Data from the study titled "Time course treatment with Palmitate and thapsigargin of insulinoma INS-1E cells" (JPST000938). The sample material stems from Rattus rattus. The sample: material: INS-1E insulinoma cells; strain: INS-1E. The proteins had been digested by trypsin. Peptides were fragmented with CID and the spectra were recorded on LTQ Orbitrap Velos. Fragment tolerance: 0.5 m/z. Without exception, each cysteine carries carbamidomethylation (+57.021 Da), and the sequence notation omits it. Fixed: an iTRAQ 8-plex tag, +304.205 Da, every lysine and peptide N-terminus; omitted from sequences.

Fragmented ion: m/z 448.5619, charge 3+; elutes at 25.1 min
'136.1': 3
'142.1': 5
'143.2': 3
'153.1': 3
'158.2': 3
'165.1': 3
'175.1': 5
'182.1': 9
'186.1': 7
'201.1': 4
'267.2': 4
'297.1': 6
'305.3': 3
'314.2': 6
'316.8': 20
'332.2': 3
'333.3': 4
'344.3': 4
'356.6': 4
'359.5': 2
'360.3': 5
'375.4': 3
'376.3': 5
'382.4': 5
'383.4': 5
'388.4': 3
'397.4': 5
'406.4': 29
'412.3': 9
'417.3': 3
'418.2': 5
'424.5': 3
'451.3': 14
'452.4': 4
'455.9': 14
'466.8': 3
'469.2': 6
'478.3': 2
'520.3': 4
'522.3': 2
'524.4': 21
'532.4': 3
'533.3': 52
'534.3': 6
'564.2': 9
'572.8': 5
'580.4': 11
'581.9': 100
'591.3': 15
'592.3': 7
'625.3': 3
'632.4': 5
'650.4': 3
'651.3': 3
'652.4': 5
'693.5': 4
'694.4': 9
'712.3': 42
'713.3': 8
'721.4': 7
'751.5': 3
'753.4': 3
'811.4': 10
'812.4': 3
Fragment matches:
182.1: y1
297.1: y2
412.3: y3
469.2: y4
625.3: y5
712.3: y6
356.6: y6++
811.4: y7
406.4: y7++
455.9: y8++
533.3: b2
632.4: b3
316.8: b3++
466.8: b6++
524.4: b7++
581.9: b8++
136.1: imm. Y
534.3: b2 isotope
713.3: y6 isotope
812.4: y7 isotope
Shortlist:
1. EVVSRGDDY (confident)
Mods: only the fixed ones; Elemental formula: C50[13C]7H90N15[15N]O21; Monoisotopic mass: 1342.6672 Da; Precursor mass error: -2.4 ppm; Precursor neutral mass: 1342.664 Da; Order not shown by the fragments: none